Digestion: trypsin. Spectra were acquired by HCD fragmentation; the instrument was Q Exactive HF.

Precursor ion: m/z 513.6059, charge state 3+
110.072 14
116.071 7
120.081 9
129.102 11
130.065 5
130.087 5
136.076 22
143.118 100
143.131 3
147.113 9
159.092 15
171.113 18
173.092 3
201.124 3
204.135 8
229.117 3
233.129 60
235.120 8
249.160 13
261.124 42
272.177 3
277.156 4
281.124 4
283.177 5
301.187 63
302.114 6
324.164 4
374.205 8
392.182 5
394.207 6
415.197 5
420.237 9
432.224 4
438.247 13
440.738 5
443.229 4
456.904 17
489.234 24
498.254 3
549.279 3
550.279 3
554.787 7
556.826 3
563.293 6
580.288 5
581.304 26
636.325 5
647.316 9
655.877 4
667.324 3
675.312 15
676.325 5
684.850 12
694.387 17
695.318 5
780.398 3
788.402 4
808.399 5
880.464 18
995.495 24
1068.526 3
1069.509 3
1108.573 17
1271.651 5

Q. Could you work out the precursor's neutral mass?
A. Result 1537.796 Da; calc: (m/z − 1.00728) × 3.

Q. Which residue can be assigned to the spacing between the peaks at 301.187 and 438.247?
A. Gap: 137.060 | Match: histidine (H) | Residue mass: 137.059

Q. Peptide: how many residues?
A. Residues: 13.

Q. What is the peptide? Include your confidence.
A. GIPYLDWIE[Methyl]HPGK
Conf.: 90%

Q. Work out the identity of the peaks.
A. 147.113 y1 | 204.135 y2 | 301.187 y3 | 438.247 y4 | 581.304 y5 | 694.387 y6 | 880.464 y7 | 440.738 y7²⁺ | 995.495 y8 | 498.254 y8²⁺ | 1108.573 y9 | 554.787 y9²⁺ | 1271.651 y10 | 636.325 y10²⁺ | 684.850 y11²⁺ | 456.904 y11³⁺ | 171.113 b2 | 129.102 y1-H2O | 130.087 y1-NH3 | 283.177 y3-H2O | 420.237 y4-H2O | 563.293 y5-H2O | 432.224 y7-NH3²⁺ | 143.118 a2 | 201.124 int LD-CO | 229.117 int LD | 233.129 int PY-CO | 235.120 int HP | 249.160 int YL-CO | 261.124 int PY | 277.156 int YL | 281.124 int E[Methyl]H | 302.114 int DW | 374.205 int IPY | 392.182 int YLD | 394.207 int IE[Methyl]H | 415.197 int LDW | 443.229 int WIE[Methyl] | 489.234 int PYLD | 580.288 int WIE[Methyl]H | 675.312 int PYLDW | 788.402 int PYLDWI | 110.072 Imm-H | 136.076 Imm-Y | 159.092 Imm-W